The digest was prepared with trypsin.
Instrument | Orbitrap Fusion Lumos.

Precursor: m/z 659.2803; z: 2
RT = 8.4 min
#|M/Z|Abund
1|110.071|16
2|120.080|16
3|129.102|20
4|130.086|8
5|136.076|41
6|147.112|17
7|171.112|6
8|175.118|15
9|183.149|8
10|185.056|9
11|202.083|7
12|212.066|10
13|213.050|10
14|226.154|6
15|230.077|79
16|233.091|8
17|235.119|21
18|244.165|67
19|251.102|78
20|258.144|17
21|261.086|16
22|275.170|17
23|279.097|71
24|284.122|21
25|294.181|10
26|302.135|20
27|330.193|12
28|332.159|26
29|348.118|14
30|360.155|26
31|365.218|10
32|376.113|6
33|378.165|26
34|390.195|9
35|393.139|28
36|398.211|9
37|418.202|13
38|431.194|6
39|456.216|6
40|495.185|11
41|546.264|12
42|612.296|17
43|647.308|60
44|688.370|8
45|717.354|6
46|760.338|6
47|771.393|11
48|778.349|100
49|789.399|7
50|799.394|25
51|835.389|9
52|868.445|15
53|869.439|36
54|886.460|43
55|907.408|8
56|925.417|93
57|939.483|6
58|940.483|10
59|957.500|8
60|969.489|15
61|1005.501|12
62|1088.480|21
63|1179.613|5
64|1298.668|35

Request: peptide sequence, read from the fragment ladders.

Precursor (2+) at m/z 659.2803: neutral mass 1316.546 Da.

Stepping through the y ions from the C-terminus, beginning from water plus a proton (19.018):
y1 175.118: +156.100 = R
y3 418.202: +243.084 = tentatively D + Q, or E + N, or G + W, order unknown
y4 546.264: +128.062 = Q
y5 647.308: +101.044 = T
y6 778.349: +131.041 = M
y7 925.417: +147.068 = F
y8 1088.480: +163.063 = Y
MH+ exceeds the last y ion by 229.07, corresponding to tentatively D + N, order unknown

With a proton (1.007) as the starting point, the b ladder from the N-terminus reads:
b2 230.077: +229.070 = tentatively D + N, order unknown
b3 393.139: +163.062 = Y

These steps get as far as <229.070>YFMTQ<243.084>R, leaving the gaps open.

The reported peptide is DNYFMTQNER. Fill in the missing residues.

DN accounts for the 229.070 gap (calc. 229.070).
NE accounts for the 243.084 gap (calc. 243.086).
Calculated mass 1316.546 Da; observed 1316.546 Da.

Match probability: 99%
Peak labels: 120.080 [imm(F)] | 136.076 [imm(Y)] | 175.118 [y1] | 202.083 [a2] | 212.066 [b2-18] | 213.050 [b2-17] | 230.077 [b2] | 376.113 [b3-17] | 393.139 [b3] | 418.202 [y3] | 546.264 [y4] | 647.308 [y5] | 760.338 [y6-18] | 778.349 [y6] | 907.408 [y7-18] | 925.417 [y7] | 1088.480 [y8]